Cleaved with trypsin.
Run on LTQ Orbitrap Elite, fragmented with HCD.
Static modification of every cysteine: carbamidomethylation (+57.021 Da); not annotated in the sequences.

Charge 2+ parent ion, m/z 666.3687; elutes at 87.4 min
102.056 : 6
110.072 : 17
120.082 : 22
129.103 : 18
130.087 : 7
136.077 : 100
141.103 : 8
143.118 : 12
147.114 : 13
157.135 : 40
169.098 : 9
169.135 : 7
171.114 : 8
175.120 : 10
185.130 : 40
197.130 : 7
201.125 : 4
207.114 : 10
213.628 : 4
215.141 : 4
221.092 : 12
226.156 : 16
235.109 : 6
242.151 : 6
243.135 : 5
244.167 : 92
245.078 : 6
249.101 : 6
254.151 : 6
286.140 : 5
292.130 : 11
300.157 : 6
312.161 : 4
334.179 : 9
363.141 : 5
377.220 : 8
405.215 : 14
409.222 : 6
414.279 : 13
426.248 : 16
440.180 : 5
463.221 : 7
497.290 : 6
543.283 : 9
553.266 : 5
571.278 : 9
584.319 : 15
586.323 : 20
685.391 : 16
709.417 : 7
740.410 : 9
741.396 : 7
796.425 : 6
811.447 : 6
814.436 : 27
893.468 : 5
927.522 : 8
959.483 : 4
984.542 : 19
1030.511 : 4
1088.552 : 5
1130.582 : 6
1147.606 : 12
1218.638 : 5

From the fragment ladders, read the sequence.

A precursor at m/z 666.3687 with charge 2+ means a neutral mass of 1330.723 Da.

y ladder from the C-terminus, baseline water + proton = 19.018:
y1 147.114: +128.096 = K
y2 244.167: +97.053 = P
y 586.323: +342.156 = residues left unassigned
y 685.391: +99.068 = V
y 814.436: +129.045 = E
y 927.522: +113.086 = L/I
y 984.542: +57.020 = G
y 1147.606: +163.064 = Y
y 1218.638: +71.032 = A
End of the y ladder to MH+: 113.09 = L/I

Reading from the N-terminal end, the b series starts at a proton (1.007):
b2 185.130: +184.123 = a gap that fits A + L/I (order open)
b4 405.215: +220.085 = a gap that fits G + Y (order open)

What the steps support is LAYGLEV<342.156>PK; they leave the rest open. Mass does not tell L from I, so L stands for either.

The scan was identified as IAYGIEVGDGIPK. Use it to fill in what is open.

GDGI weighs 342.154, for the gap of 342.156.
Calculated mass 1330.713 Da; observed 1330.723 Da.

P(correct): 99%
Labelled peaks: 102.056 (imm. E), 129.103 (y1-H2O), 130.087 (y1-NH3), 136.077 (imm. Y), 143.118 (internal GI-CO), 147.114 (y1), 157.135 (a2), 171.114 (internal GI), 185.130 (b2), 207.114 (internal AY-CO), 215.141 (internal IE-CO), 221.092 (internal YG), 226.156 (y2-H2O), 235.109 (internal AY), 243.135 (internal IE), 244.167 (y2), 286.140 (internal EVG), 292.130 (internal AYG), 300.157 (internal GIE), 334.179 (internal YGI), 377.220 (a4), 405.215 (b4), 463.221 (internal YGIE), 586.323 (y6), 685.391 (y7), 796.425 (y8-H2O), 814.436 (y8), 927.522 (y9), 984.542 (y10), 1130.582 (y11-NH3), 1147.606 (y11), 1218.638 (y12)